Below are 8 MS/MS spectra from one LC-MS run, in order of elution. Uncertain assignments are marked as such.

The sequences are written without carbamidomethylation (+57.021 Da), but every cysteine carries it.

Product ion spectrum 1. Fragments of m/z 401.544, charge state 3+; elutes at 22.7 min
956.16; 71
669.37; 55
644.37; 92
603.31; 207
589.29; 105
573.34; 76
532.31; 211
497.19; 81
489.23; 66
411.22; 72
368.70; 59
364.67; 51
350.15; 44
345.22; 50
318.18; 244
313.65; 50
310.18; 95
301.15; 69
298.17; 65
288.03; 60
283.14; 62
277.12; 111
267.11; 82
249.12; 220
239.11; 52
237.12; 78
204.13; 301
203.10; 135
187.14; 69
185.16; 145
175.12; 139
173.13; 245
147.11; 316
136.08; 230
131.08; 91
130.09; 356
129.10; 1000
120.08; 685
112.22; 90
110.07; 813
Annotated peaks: y1 (147.11), y2 (204.13), y3 (318.18), y5 (532.31), y6 (669.37), y1-H2O (129.10), y1-NH3 (130.09), y3-NH3 (301.15), internal HT (239.11), internal FE-CO (249.12), internal EH (267.11), internal FE (277.12), Imm-H (110.07), Imm-F (120.08)
Candidate: KFEEHTINGK [high, 90%]
Monoisotopic mass: 1201.6091 Da | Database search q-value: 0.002 | Precursor neutral mass: 1201.610 Da

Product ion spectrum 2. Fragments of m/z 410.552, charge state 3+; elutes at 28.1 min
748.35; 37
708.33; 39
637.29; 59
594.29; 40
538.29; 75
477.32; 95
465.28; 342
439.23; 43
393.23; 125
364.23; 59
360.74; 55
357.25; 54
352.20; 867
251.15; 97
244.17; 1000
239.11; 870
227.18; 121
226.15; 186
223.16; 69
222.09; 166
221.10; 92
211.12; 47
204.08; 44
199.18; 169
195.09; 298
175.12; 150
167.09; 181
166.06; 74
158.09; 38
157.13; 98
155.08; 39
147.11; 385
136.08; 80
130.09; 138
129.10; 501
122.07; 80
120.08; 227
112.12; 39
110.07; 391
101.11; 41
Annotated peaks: none made
Candidate: unknown
Precursor neutral mass: 1228.634 Da

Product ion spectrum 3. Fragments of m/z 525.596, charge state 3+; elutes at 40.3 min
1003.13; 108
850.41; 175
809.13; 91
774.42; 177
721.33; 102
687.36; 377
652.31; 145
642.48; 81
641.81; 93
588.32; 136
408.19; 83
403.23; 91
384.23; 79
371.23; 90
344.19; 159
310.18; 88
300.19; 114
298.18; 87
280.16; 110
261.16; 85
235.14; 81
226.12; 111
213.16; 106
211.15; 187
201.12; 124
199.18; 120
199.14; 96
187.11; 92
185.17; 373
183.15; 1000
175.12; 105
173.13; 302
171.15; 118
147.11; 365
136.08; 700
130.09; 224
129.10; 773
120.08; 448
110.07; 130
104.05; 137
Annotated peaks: none made
Candidate: unidentified
Precursor neutral mass: 1573.766 Da

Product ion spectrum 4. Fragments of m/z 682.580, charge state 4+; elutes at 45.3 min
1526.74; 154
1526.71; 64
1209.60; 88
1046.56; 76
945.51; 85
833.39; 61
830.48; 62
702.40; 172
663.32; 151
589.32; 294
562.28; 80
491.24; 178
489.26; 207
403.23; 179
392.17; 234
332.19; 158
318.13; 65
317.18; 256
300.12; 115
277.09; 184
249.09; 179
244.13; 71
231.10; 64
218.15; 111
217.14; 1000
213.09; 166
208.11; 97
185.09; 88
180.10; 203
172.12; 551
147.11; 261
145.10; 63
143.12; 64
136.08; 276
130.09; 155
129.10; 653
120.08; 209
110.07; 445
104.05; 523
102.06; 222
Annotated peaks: y3 (392.17), y4 (491.24), y5 (562.28), y6 (663.32), y2-NH3 (318.13), b2-H2O (208.11), Imm-E (102.06), Imm-H (110.07), Imm-F (120.08)
Candidate: QPEWKPDFGGTEIHQSAGVTAVGCR [low, 60%]
Precursor neutral mass: 2726.291 Da
Apparently also in the isolation window: MLM[+15.9949]ESTEYTDKLWANAK, charge 3, m/z 682.99; its peaks: y1 (147.11), y2 (218.15), y3 (332.19), y4 (403.23), y6 (702.40), y7 (830.48), y9 (1046.56)

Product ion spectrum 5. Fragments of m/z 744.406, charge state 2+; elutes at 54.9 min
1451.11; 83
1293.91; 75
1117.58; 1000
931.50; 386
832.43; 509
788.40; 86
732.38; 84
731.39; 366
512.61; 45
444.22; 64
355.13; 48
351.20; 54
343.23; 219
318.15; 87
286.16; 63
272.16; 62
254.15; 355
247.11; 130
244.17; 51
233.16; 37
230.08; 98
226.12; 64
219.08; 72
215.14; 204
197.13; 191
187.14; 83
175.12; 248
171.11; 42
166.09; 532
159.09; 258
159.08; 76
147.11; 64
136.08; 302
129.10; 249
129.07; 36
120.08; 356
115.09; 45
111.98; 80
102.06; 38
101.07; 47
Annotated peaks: y1 (175.12), y6 (731.39), y7 (832.43), y8 (931.50), y9 (1117.58), b2 (215.14), b3 (272.16), b2-H2O (197.13), b3-H2O (254.15), a2 (187.14), a3 (244.17), internal TG (159.08), internal PQ (226.12), internal VW (286.16), internal TGVW (444.22), Imm-Q (101.07), Imm-W (159.09)
Candidate: LTGVWVTPQMISR [very high, 98%]
Monoisotopic mass: 1486.7966 Da | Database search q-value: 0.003 | Precursor neutral mass: 1486.797 Da

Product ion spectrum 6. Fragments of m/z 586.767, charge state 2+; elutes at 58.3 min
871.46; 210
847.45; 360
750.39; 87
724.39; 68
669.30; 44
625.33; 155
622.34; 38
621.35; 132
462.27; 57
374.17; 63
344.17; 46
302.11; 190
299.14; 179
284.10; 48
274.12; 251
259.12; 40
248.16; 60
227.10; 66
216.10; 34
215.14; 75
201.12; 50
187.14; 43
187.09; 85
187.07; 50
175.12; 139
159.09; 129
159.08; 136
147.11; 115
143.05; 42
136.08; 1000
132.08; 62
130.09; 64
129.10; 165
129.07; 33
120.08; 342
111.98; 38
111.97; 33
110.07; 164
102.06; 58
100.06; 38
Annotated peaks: none made
Candidate: unknown
Precursor neutral mass: 1171.519 Da

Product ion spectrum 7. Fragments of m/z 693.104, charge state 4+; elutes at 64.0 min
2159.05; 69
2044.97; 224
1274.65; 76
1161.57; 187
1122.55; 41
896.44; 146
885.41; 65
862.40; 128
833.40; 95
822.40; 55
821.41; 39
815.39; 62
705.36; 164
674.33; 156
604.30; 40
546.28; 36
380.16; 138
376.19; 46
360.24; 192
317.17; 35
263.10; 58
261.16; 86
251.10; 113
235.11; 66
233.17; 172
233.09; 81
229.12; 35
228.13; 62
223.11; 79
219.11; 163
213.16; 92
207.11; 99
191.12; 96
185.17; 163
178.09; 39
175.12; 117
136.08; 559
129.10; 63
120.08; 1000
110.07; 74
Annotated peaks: none made
Candidate: unknown
Precursor neutral mass: 2768.387 Da

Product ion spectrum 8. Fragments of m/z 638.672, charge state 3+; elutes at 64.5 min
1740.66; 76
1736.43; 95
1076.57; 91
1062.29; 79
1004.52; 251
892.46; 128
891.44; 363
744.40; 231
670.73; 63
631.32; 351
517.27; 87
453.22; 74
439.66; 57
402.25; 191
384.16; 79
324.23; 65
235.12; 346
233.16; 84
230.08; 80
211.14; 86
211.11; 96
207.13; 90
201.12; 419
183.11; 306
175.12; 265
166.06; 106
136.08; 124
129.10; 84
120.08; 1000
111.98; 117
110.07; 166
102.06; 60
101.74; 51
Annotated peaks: none made
Candidate: unknown
Precursor neutral mass: 1912.994 Da

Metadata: Sample conditions: organism: Treponema pedis; material: cell pellet. The protein sample was treated with trypsin for digestion. MS used: Q Exactive.